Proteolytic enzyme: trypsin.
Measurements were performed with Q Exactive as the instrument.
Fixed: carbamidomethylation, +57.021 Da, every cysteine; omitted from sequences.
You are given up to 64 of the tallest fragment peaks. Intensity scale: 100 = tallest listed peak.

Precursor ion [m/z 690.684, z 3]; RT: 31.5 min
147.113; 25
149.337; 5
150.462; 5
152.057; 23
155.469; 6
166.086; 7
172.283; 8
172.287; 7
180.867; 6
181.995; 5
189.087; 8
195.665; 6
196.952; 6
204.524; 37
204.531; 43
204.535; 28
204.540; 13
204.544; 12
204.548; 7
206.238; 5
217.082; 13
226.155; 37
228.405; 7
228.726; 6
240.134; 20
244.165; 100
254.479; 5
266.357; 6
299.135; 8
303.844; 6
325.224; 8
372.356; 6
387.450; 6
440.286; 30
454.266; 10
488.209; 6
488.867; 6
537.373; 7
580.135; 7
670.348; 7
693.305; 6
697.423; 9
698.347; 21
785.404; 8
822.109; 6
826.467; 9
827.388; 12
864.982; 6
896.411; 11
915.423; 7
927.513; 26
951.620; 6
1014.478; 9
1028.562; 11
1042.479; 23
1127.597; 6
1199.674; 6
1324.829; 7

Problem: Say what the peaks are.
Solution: 147.113 = y1+ +K; 244.165 = y2+ +P; 440.286 = y4+ +PV; 697.423 = y6+ +EK; 826.467 = y7+ +E; 927.513 = y8+ +T; 1028.562 = y9+ +T; 217.082 = b2+ +SE; 488.209 = b4+ +DR; 698.347 = b6+ +PI; 827.388 = b7+ +E; 1042.479 = b9+ +SQ; 226.155 = y2-H2O+; 325.224 = y3-H2O+; 896.411 = b8-H2O+; 189.087 = a2+; 670.348 = a6+; 1014.478 = a9+; 454.266 = internal-EKPV

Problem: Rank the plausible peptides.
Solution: SEDRPIESQTTEEKPVPK
Confidence in the match: 0.99

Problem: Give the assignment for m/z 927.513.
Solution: Assignment for m/z 927.513: y8+, i.e. the last 8 residues (TEEKPVPK), charge 1+.

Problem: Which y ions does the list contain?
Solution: y1, y2, y4, y6, y7, y8 and y9.

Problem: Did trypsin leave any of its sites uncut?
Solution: No missed sites.

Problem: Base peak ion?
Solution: The ion y2+ gives the peak at m/z 244.165; it corresponds to the last 2 residues (PK), charge 1+.